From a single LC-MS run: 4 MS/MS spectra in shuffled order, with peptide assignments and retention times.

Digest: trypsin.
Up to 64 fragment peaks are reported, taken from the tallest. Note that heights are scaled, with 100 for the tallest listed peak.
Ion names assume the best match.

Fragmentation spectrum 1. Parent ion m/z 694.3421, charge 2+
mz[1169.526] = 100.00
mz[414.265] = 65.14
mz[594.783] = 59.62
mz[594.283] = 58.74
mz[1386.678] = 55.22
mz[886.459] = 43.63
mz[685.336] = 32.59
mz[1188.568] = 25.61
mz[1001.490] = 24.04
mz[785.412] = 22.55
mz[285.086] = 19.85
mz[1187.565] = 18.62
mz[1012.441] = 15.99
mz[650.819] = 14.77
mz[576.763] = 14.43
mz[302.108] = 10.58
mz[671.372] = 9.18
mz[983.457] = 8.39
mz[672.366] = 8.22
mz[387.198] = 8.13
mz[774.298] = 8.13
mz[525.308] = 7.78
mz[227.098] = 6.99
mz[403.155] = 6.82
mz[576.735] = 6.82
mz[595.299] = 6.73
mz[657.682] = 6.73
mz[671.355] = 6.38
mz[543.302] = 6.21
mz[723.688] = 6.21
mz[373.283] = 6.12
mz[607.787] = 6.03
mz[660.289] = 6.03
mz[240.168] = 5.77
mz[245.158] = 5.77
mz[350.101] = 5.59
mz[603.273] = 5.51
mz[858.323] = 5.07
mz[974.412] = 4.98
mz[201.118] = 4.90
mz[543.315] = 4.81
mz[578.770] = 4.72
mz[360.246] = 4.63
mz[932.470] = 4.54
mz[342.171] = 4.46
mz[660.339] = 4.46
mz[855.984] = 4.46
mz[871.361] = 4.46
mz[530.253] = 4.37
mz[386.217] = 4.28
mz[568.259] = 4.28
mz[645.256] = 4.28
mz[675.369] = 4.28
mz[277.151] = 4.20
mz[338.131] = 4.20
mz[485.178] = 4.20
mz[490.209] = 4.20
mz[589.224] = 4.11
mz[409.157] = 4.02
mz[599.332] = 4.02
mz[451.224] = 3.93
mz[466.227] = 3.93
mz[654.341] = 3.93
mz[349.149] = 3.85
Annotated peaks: {"y4+": 414.265, "y5+": 543.315, "y6+": 671.372, "y7+": 785.412, "y8+": 886.459, "y9+": 1001.490, "y10+": 1187.565, "y10++": 594.283, "y11++": 650.819, "b3+": 387.198, "b5+": 603.273, "b8+": 974.412, "y5-H2O+": 525.308, "y6-NH3+": 654.341, "y9-H2O+": 983.457, "prec-H2O++": 685.336, "y10++ 13C": 594.783, "y10+ 13C": 1188.568}
Best hit: SIWDTNQEPGIK - confident, 99%
RT: 38.7 min

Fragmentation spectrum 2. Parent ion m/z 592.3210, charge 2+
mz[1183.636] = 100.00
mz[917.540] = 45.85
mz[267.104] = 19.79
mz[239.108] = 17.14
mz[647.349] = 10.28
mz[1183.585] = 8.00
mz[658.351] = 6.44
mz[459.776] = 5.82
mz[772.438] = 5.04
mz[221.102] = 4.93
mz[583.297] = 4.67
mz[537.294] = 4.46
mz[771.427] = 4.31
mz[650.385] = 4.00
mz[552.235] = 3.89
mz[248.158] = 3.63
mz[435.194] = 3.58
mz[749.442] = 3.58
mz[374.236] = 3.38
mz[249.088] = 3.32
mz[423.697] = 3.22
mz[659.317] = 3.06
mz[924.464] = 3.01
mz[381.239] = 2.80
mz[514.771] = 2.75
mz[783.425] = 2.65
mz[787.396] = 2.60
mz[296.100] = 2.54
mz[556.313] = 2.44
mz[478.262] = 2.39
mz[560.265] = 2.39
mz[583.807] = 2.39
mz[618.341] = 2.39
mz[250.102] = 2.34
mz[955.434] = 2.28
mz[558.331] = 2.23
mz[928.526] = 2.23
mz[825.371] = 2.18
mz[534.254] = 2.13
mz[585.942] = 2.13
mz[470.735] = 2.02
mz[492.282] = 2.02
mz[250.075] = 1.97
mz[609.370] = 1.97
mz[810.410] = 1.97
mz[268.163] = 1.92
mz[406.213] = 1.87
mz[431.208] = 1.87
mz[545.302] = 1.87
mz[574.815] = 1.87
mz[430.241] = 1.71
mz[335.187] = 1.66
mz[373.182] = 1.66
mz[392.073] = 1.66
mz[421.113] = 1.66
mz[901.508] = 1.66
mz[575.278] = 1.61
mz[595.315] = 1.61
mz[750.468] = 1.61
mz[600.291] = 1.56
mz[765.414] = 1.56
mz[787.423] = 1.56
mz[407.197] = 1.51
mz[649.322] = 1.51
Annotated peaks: {"y3+": 374.236, "y4+": 537.294, "y5+": 650.385, "y6+": 749.442, "y8+": 917.540, "b2+": 267.104, "b4+": 435.194, "b5+": 534.254, "b6+": 647.349, "b7+": 810.410, "b8+": 924.464, "a2+": 239.108, "a4+": 407.197, "prec-NH3++": 583.807, "prec+": 1183.636, "internal PAV": 268.163, "internal PAVLYN": 658.351}
Best hit: HEPAVLYNLK - confident, 99%
RT: 24.1 min

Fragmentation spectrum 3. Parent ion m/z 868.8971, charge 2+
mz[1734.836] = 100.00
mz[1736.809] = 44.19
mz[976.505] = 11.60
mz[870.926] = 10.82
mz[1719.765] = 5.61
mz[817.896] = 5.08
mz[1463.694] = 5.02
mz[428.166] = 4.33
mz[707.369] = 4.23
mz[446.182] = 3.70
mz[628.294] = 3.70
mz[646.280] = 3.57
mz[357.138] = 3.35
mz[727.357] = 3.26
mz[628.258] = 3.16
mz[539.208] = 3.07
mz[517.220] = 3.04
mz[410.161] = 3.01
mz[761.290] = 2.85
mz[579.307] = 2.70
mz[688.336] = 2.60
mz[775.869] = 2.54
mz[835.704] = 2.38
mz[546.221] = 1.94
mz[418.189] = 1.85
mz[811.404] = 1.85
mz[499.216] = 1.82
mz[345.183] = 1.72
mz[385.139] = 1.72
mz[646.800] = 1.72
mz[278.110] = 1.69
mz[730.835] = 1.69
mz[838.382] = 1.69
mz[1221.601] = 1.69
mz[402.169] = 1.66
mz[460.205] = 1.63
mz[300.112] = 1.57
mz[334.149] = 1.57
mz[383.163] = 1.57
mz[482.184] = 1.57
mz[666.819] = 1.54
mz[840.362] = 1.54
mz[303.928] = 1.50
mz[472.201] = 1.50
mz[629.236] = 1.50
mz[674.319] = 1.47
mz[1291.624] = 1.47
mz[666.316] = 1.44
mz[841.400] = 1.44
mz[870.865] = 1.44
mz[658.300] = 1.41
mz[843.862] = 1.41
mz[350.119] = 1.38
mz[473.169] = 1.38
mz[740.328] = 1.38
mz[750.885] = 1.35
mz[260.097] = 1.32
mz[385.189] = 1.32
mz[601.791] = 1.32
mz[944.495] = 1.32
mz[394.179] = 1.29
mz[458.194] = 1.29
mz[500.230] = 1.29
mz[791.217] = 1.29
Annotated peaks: {"y5+": 579.307, "y6+": 707.369, "y9+": 976.505, "y12+": 1291.624, "y14+": 1463.694, "y15++": 775.869, "b5+": 446.182, "b6+": 517.220, "b7+": 646.280, "b8+": 761.290, "y11-H2O++": 601.791, "b4-H2O+": 357.138, "b6-H2O+": 499.216, "b7-H2O+": 628.258, "a5+": 418.189}
Best hit: ADSTAAEDPTAQFDGLK - confident, 99%
RT: 40.4 min

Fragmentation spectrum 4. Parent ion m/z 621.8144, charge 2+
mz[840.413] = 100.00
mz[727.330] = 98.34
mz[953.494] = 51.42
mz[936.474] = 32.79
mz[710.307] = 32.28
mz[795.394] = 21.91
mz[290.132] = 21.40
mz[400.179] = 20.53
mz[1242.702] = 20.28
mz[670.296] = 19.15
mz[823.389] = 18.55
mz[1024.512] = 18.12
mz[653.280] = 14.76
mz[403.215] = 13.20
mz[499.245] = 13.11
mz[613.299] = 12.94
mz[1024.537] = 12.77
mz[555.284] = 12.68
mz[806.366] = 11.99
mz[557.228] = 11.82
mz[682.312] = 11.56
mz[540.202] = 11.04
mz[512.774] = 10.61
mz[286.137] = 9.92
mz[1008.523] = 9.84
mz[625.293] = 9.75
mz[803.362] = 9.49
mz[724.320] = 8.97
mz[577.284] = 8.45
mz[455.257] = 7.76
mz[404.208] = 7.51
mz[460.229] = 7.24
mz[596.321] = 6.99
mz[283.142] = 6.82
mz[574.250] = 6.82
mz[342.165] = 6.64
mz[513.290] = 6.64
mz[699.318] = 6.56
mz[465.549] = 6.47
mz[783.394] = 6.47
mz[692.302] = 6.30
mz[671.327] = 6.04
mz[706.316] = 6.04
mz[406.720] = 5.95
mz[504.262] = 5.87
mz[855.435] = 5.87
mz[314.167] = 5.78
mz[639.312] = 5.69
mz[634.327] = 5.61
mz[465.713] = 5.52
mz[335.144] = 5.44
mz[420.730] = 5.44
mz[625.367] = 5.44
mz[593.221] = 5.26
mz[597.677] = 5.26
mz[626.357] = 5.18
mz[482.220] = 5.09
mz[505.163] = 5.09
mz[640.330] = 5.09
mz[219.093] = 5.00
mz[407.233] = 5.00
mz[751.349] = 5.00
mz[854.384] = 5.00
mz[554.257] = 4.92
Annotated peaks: {"y2+": 219.093, "y3+": 290.132, "y4+": 403.215, "b3+": 286.137, "b4+": 400.179, "b5+": 499.245, "b7+": 727.330, "b8+": 840.413, "b9+": 953.494, "b10+": 1024.537, "b5-NH3+": 482.220, "b7-NH3+": 710.307, "b8-NH3+": 823.389, "b9-NH3+": 936.474, "internal IAE": 314.167, "internal NNII": 455.257}
Best hit: AVDNVNNIIAEA - confident, 99%
RT: 52.7 min